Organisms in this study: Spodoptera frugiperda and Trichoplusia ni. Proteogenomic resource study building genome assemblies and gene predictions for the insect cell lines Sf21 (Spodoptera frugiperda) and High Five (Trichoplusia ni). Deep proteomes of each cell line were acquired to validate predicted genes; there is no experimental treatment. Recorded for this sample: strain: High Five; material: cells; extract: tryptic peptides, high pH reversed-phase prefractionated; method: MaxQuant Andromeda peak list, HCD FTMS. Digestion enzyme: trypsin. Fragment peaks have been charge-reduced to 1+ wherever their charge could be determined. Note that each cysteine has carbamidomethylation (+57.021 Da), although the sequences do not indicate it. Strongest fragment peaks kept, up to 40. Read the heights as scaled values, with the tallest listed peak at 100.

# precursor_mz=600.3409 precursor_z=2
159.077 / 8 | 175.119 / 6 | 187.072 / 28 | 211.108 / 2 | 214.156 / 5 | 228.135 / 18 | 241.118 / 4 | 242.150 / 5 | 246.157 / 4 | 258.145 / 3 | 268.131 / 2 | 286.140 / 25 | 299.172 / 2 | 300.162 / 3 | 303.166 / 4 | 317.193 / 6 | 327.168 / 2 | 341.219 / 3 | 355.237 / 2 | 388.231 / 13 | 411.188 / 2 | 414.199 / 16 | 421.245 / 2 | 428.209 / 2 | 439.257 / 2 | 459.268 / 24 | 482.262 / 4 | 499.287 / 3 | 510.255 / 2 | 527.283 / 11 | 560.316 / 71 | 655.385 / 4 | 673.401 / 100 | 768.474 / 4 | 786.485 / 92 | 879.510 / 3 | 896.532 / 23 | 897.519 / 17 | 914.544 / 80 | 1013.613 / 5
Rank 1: DAVQLLTAAAAR - high, 99%
Elemental formula: C51H90N16O17
Mass error: +0.2 ppm
Backbone bonds with an ion: 10 of 11
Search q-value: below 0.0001
Organism: Trichoplusia ni
Precursor neutral mass: 1198.667 Da
Fragment assignments: a2 = 159.08; y1 = 175.12; b2 = 187.07; int QL-CO = 214.16; int VQ = 228.14; int QL = 242.15; y2 = 246.16; a3 = 258.15; b3-H2O = 268.13; b3 = 286.14; int AVQ = 299.17; y3 = 317.19; int VQL = 341.22; int QLL = 355.24; y4 = 388.23; b4 = 414.20; y5 = 459.27; a5 = 499.29; b5-NH3 = 510.26; b5 = 527.28; y6 = 560.32; y7-H2O = 655.39; y7 = 673.40; y8-H2O = 768.47; y8 = 786.49; y9-H2O = 896.53; y9-NH3 = 897.52; y9 = 914.54; y10 = 1013.61